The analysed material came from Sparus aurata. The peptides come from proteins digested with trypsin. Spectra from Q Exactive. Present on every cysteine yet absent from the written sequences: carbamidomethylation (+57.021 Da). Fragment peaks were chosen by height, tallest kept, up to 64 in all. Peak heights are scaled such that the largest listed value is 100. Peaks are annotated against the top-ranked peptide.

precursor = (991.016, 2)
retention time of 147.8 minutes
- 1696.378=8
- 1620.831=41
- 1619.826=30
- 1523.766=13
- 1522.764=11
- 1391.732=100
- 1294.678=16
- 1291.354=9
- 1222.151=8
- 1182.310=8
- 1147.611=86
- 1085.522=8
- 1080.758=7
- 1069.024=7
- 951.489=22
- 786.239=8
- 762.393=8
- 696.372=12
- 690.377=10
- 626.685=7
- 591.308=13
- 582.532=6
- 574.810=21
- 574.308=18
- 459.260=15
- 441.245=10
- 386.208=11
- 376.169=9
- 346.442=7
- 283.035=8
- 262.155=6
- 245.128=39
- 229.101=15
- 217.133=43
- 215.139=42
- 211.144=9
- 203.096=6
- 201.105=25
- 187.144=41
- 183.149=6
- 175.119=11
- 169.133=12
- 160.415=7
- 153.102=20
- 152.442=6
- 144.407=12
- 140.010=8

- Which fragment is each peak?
  175.12	y1
591.31	y5
690.38	y6
951.49	y8
1147.61	y10
574.31	y10++
1294.68	y11
1391.73	y12
696.37	y12++
1522.76	y13
1619.83	y14
215.14	b2
459.26	b4
441.25	b4-H2O
187.14	a2
201.11	int(PM-CO)
217.13	int(FP-CO)
229.10	int(PM)
245.13	int(FP)
376.17	int(FPM)
574.81	y10++ iso1
1523.77	y13 iso1
1620.83	y14 iso1

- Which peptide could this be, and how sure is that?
  TLFPMPFPVNFVSESIR
Assignment confidence: 99%

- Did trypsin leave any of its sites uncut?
  It has none.